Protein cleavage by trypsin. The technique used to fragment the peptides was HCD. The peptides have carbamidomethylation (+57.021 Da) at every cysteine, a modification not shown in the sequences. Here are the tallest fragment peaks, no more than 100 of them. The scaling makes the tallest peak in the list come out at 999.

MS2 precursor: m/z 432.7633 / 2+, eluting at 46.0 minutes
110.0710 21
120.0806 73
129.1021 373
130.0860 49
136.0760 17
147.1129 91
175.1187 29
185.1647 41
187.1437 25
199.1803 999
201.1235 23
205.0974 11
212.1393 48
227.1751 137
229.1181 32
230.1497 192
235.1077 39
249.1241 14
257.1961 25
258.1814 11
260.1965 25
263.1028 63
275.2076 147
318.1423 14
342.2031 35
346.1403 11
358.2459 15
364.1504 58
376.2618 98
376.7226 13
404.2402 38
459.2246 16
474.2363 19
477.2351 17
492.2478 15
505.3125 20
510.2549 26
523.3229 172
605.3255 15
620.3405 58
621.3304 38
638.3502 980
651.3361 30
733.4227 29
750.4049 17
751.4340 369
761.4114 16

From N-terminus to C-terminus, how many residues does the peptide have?
Its length is 7 residues.

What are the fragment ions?
y(1) +K 147.11, y(2) +K 275.21, y(4) +FT 523.32, y(5) +D 638.35, y(6) +I 751.43, b(2) +LI 227.18, b(3) +D 342.20, y(1)-18 129.10, y(1)-17 130.09, y(2)-18 257.20, y(2)-17 258.18, y(3)-18 358.25, y(4)-18 505.31, y(5)-18 620.34, y(6)-18 733.42, a(2) 199.18, internal ID-28 201.12, internal TK-18 212.14, internal ID 229.12, internal TK 230.15, internal DF-28 235.11, internal FT 249.12, internal DF 263.10, internal DFT-18 346.14, internal DFT 364.15, internal IDFT 477.24, internal DFTK 492.25, Imm-F 120.08

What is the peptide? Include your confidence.
LIDFTKK (prob. 99%)

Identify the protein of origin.
Hexokinase-1 (HK1, P19367, Homo sapiens), residues 758 to 764 (shared; other genes: 1).

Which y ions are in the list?
y1, y2, y4, y5 and y6.

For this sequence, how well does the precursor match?
The theoretical value, m/z 432.7631, yields a relative error of +0.5 ppm.